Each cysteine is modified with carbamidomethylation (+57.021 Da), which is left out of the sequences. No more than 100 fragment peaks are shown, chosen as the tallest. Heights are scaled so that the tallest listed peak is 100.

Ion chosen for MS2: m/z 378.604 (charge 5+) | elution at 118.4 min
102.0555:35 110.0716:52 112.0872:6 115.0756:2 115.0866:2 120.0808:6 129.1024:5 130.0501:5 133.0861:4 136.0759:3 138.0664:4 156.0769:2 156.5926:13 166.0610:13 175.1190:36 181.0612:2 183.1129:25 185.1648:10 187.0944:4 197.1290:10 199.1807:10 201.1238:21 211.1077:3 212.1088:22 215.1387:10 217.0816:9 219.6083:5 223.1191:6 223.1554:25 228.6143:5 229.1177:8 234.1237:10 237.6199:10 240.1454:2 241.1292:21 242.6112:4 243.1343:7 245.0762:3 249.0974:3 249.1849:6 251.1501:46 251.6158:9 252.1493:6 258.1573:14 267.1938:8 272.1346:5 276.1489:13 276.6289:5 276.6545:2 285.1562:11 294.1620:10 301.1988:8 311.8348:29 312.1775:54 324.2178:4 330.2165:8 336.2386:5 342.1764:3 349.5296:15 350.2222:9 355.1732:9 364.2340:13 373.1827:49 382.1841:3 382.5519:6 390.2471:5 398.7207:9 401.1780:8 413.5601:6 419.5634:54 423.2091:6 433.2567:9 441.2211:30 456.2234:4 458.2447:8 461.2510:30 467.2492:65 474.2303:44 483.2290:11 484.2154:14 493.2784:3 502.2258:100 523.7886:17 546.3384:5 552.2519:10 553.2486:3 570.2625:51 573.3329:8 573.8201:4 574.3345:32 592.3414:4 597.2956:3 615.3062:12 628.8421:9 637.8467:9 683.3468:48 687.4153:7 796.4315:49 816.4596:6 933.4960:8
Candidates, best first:
- TRDELEVIHLIEEHR, 99%
Elemental formula: C81H133N25O27 | Monoisotopic mass: 1887.9803 Da | Share of listed intensity explained: 71% | Bond coverage: 13 of 14 | Organism: Homo sapiens | Residues whose order the peaks leave open: T1-R2
Annotated peaks:
imm. E 102.0555
imm. H 110.0716
imm. R-NH3 112.0872
y2++ 156.5926
y1 175.1190
b3++ 187.0944
EV-CO internal 201.1238
EV-H2O internal 211.1077
y3-H2O++ 212.1088
EL-CO internal 215.1387
DE-CO internal 217.0816
IH-CO internal 223.1554
EV internal 229.1177
b2-H2O 240.1454
b2-NH3 241.1292
b4-H2O++ 242.6112
EL internal 243.1343
DE internal 245.0762
IH internal 251.1501
b4++ 251.6158
b2 258.1573
RD internal 272.1346
y4-H2O++ 276.6289
y7+++ 311.8348
y2 312.1775
y5++ 342.1764
y8+++ 349.5296
b3-H2O 355.1732
IHL internal 364.2340
b3 373.1827
y9+++ 382.5519
y6++ 398.7207
RDE internal 401.1780
y3-H2O 423.2091
y3 441.2211
y7-H2O++ 458.2447
y7++ 467.2492
a4 474.2303
b4-H2O 484.2154
HLIE internal 493.2784
b4 502.2258
y8++ 523.7886
y4-H2O 552.2519
y4 570.2625
b5-H2O 597.2956
b5 615.3062
y10-H2O++ 628.8421
y10++ 637.8467
y5 683.3468
y6 796.4315
y7 933.4960

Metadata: The biological material was derived from Homo sapiens. Conditions of this sample: material: prostate tissue, FFPE radical prostatectomy; extract: whole cell protein extract, FASP digest; method: super-SILAC spike-in, SAX fractionation, Q Exactive. Proteolysis was carried out with trypsin. Fragmentation mode: HCD.